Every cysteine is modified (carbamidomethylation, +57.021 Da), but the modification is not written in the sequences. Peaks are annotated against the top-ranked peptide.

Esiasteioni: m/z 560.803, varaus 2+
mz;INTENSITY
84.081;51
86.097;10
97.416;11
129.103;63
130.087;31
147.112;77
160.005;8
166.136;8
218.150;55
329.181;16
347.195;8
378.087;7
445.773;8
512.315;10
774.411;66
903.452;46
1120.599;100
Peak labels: 147.11 [y1+], 218.15 [y2+], 347.20 [y3+], 512.32 [b4+], 774.41 [b6+], 903.45 [b7+], 129.10 [y1-H2O+], 130.09 [y1-NH3+], 329.18 [y3-H2O+], 1120.60 [parent+], 84.08 [immonium K-NH3], 86.10 [immonium L/I]
Hits:
* LREIFDEAK: 99%
PTMs: none; Formula: C50H81N13O16; Calculated mass: 1119.5924 Da; Backbone bonds with an ion: 4 of 8; Protein match: Uncharacterized protein (NVIE_016590, A0A060HRZ0); Protein positions: 108-116; Organism: Nitrososphaera viennensis; Stretches of unproven order: L1-I4, F5-D6

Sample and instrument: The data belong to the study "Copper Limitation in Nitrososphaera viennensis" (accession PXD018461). The sample analysed here came from Nitrososphaera viennensis EN76. Sample conditions: strain: EN76; material: cells; treatment: copper limitation (TETA chelator); time: 13 days; extract: TRIzol protein extract. Protein digestion was performed with trypsin. The instrument used was Q Exactive Plus. Processing: isotope clusters collapsed and converted to charge 1; other peaks left as measured.